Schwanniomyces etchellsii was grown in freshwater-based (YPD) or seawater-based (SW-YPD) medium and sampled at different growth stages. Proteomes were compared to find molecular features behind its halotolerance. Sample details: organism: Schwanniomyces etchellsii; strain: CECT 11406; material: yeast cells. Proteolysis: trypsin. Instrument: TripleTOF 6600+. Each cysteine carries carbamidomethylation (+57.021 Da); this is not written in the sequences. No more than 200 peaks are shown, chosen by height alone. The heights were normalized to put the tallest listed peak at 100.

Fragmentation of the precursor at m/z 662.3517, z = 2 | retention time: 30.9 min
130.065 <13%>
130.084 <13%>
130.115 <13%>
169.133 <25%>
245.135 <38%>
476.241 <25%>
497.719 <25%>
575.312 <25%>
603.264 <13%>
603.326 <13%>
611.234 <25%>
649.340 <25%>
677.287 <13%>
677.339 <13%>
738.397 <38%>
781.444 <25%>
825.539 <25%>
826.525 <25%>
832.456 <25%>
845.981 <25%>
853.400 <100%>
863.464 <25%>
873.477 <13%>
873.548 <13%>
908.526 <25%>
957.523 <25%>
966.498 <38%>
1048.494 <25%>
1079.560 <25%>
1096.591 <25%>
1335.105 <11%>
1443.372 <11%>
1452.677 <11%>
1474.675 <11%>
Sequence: IMILDYVTEAR
Posterior probability: 99%
Mods: none | Monoisotopic mass: 1322.6904 Da | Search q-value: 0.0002 | Precursor neutral mass: 1322.689 Da | Residues the ladder does not order: I1-M2, D5-Y6, T8-R11
Annotated peaks: 476.241 (y4), 575.312 (y5), 853.400 (y7), 966.498 (y8), 1079.560 (y9), 245.135 (b2)